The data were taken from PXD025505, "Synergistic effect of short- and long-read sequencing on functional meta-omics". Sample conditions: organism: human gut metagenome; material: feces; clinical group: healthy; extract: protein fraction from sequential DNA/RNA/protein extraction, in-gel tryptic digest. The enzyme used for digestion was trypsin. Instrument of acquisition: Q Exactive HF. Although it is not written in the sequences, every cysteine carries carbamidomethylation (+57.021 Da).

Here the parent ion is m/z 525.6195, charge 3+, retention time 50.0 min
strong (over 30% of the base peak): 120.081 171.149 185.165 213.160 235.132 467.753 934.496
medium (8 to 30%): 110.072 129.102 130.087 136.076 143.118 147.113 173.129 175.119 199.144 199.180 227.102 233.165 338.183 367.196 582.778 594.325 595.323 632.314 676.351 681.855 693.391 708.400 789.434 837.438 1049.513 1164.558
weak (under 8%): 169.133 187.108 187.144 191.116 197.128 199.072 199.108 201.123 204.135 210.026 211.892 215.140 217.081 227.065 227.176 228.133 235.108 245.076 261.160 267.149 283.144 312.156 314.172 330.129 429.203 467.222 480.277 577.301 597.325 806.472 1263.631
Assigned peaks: 175.12 [y1], 338.18 [y2], 467.22 [y3], 595.32 [y4], 708.40 [y5], 837.44 [y6], 934.50 [y7], 467.75 [y7^2+], 1049.51 [y8], 1164.56 [y9], 582.78 [y9^2+], 1263.63 [y10], 632.31 [y10^2+], 681.86 [y11^2+], 213.16 [b2], 577.30 [y4-18], 185.17 [a2], 171.15 [internal VV-28], 199.11 [internal PE-28], 199.14 [internal VV], 227.10 [internal PE], 314.17 [internal VVD], 330.13 [internal VDD], 597.33 [internal PELKE], 136.08 [imm Y]
Match: VIVVDDPELKEYR, 99%
Theoretical neutral mass: 1573.8352 Da; Precursor error: +0.9 ppm; Bond coverage: 11 of 12; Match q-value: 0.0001